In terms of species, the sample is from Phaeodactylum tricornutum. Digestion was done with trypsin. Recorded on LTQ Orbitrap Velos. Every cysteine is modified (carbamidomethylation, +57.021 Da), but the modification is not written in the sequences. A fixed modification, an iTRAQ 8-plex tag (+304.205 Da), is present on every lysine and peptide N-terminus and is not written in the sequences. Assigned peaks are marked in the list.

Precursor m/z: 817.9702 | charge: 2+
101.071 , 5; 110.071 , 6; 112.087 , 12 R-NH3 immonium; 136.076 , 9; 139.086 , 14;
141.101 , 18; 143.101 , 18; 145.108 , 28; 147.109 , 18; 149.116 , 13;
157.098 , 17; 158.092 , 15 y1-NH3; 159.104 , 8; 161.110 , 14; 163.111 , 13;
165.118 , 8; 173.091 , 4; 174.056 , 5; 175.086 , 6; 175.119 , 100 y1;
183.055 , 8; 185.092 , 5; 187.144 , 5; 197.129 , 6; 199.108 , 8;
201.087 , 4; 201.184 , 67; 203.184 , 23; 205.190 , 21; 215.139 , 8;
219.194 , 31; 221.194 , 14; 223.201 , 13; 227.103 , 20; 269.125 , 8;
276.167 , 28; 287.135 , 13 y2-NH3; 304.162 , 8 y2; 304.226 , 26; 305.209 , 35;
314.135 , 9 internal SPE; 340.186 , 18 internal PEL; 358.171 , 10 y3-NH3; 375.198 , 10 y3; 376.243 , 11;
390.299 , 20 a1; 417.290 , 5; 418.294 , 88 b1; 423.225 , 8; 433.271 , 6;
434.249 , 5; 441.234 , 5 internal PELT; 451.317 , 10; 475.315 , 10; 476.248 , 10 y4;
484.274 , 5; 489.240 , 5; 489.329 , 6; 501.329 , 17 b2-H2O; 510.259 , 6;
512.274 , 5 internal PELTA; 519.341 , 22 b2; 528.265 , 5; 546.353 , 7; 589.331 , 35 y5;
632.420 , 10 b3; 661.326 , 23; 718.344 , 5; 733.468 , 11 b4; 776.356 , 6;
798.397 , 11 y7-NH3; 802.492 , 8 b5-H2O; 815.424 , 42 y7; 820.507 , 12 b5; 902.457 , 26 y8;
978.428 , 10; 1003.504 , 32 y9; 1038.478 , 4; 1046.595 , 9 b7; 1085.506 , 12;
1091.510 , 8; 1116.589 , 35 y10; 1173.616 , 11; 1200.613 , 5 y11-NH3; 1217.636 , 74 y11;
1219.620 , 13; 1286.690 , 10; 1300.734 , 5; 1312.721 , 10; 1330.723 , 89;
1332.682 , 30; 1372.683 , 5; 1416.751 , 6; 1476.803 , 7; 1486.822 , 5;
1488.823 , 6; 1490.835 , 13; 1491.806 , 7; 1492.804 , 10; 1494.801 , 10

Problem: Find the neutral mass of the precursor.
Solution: The m/z less the proton mass (1.00728), all multiplied by 2, is 1633.926 Da.

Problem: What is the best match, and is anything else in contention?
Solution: LTLTSPELTAER (high)

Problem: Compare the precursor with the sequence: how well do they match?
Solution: The mass error is +4.0 ppm, as the calculated m/z is 817.9670.